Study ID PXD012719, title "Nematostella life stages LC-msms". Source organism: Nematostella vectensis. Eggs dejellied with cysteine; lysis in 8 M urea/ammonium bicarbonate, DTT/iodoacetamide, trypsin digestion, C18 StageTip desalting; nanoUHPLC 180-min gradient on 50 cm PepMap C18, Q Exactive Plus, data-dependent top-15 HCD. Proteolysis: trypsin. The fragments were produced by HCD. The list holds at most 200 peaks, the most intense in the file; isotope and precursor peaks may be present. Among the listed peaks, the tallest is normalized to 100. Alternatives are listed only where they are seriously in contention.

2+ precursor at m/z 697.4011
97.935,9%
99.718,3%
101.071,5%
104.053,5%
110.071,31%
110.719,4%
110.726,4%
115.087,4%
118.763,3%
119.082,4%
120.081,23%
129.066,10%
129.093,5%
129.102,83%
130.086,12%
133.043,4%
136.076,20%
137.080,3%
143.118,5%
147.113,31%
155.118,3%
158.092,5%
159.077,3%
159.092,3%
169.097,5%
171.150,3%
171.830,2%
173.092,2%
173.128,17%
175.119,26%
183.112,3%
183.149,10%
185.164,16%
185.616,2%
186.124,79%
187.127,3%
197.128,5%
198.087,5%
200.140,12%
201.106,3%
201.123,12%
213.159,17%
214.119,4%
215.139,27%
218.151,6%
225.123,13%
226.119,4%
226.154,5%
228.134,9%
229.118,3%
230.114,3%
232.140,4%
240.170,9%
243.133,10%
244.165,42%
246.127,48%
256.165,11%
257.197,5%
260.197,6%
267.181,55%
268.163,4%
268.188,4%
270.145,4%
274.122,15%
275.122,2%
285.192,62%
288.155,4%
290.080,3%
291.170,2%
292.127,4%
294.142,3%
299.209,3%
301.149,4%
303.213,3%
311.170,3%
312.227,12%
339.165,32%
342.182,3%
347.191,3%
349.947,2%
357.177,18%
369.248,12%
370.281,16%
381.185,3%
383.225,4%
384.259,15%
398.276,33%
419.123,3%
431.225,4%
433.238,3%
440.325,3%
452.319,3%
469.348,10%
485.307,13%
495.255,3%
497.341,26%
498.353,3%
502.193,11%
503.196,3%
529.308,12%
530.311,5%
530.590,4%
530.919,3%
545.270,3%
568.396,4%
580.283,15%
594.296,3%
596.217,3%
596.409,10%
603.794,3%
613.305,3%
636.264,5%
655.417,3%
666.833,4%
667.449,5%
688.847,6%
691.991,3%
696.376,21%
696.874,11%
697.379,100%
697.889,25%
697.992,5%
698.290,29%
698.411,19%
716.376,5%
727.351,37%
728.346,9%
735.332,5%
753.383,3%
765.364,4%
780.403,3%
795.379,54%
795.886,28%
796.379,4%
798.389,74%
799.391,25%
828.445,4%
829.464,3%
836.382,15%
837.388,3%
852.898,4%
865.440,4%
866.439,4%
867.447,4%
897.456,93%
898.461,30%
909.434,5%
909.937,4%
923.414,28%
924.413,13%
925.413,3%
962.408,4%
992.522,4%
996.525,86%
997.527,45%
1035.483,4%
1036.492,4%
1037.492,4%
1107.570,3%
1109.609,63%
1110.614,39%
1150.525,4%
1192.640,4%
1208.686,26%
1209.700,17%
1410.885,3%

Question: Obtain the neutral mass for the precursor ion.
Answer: 1392.788 Da. Working: subtract the proton mass 1.00728 from the m/z, then multiply by 2.

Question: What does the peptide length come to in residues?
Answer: It contains 13 residues.

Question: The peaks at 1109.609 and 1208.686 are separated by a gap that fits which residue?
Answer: The spacing comes out at 99.077. That corresponds to valine (V), residue mass 99.068.

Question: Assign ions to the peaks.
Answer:
175.119 → y1 +R
232.140 → y2 +G
580.283 → y5 +ANY
727.351 → y6 +F
798.389 → y7 +A
897.456 → y8 +V
996.525 → y9 +V
1109.609 → y10 +I
1208.686 → y11 +V
186.124 → b2 +GK
285.192 → b3 +V
398.276 → b4 +I
497.341 → b5 +V
596.409 → b6 +V
667.449 → b7 +A
158.092 → y1-NH3
169.097 → b2-NH3
267.181 → b3-H2O
268.163 → b3-NH3
257.197 → a3
370.281 → a4
469.348 → a5
185.164 → int. VI-CO
213.159 → int. VI
312.227 → int. VIV
440.325 → int. KVIV
120.081 → Imm-F
136.076 → Imm-Y
137.080 → Imm-Y isotope
187.127 → b2 isotope
799.391 → y7 isotope
898.461 → y8 isotope
997.527 → y9 isotope
1110.614 → y10 isotope

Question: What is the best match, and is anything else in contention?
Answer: GKVIVVAFANYGR - high

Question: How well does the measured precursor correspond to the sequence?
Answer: The deviation from the calculated m/z of 697.4012 is -0.1 ppm.

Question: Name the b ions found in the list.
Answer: b2, b3, b4, b5, b6 and b7.

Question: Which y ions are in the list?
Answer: y1, y2, y5, y6, y7, y8, y9, y10 and y11.

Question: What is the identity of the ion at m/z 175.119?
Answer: That's y1 at m/z 175.119, in other words the last residue (R), charge 1+.